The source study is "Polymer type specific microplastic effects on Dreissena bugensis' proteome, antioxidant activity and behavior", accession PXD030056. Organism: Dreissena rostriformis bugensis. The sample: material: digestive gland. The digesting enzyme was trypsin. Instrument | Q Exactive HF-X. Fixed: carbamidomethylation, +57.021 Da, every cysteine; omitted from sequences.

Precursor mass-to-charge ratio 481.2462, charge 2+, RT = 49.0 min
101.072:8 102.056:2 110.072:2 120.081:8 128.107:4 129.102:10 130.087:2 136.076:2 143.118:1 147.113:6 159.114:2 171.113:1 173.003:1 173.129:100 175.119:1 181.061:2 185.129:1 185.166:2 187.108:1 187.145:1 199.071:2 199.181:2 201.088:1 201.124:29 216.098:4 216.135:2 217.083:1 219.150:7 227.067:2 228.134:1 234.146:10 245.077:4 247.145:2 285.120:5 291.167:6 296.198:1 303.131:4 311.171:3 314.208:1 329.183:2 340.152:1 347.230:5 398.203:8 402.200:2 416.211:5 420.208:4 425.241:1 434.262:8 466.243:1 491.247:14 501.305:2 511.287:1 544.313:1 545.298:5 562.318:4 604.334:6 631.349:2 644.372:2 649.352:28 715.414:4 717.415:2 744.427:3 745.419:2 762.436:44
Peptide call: EDLIAEGSK, probability 99%
Modifications: none
Elemental formula: C40H68N10O17
Matched intensity: 18%
Bonds covered: 7 of 8
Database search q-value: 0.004
Observed mass: 960.478 Da
Stretches of unproven order: E1-D2
Peak annotations: y5 = 491.247, y1-H2O = 129.102, y2 = 234.146, y3 = 291.167, y1 = 147.113, y6 = 604.334, b2 = 245.077, y4 = 420.208, y7 = 717.415, y1-NH3 = 130.087, y2-H2O = 216.135, y4-H2O = 402.200, b2-H2O = 227.067, a1 = 102.056, b3-H2O = 340.152, a2 = 217.083